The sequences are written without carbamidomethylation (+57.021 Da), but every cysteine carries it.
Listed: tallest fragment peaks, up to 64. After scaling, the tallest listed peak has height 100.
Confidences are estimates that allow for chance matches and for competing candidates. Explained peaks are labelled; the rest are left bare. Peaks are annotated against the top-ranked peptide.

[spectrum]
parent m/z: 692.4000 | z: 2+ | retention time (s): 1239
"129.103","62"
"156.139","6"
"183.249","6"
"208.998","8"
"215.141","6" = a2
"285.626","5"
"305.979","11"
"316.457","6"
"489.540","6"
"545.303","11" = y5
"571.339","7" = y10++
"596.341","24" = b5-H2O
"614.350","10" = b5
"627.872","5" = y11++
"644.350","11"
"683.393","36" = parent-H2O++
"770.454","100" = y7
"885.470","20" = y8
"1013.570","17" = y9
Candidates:
#1 ELKKDPKPSVSR, 0.99
Modifications: none
Chemical formula: C60H106N18O19
Matched intensity: 66%
Bonds covered: 6 of 11
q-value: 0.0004
From protein: Microtubule-associated protein 1S (MAP1S, Q66K74)
Location: 524-535

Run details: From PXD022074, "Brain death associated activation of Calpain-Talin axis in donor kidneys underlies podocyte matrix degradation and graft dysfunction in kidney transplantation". Sample source (organism): Homo sapiens. Conditions of this sample: run type: fraction series; material: kidney cortex biopsy, pooled; fraction: gel slice 06. Protease for the digest: trypsin. The mass spectrometer used for acquisition was Q Exactive HF.